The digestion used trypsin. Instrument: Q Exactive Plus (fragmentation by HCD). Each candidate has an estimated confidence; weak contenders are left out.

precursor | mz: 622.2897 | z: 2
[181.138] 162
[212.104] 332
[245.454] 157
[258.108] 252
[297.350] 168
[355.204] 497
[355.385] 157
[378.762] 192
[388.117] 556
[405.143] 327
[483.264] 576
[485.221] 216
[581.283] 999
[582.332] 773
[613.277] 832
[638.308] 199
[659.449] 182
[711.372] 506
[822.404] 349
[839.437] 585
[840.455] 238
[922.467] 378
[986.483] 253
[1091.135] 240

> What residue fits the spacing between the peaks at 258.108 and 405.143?
The gap comes to 147.035. The residue that fits is methionine (M) with oxidation, residue mass 147.035.

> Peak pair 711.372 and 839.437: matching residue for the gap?
Measured gap 128.065 versus residue mass 128.059: a match to glutamine (Q).

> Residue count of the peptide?
10 residues in total.

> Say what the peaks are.
181.138 = y_1+; 258.108 = b_2+; 355.204 = y_3+; 388.117 = b_3-NH3+; 405.143 = b_3+; 483.264 = y_4+; 485.221 = y_8-NH3++; 582.332 = y_5+; 613.277 = precursor-H2O++; 711.372 = y_6+; 822.404 = y_7-NH3+; 839.437 = y_7+; 922.467 = y_8-CH4SO+; 986.483 = y_8+

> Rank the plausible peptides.
1) QEM[Oxidation]QEVQSSR[Label:13C(6)]: high, 99%

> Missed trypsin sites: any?
The peptide contains none.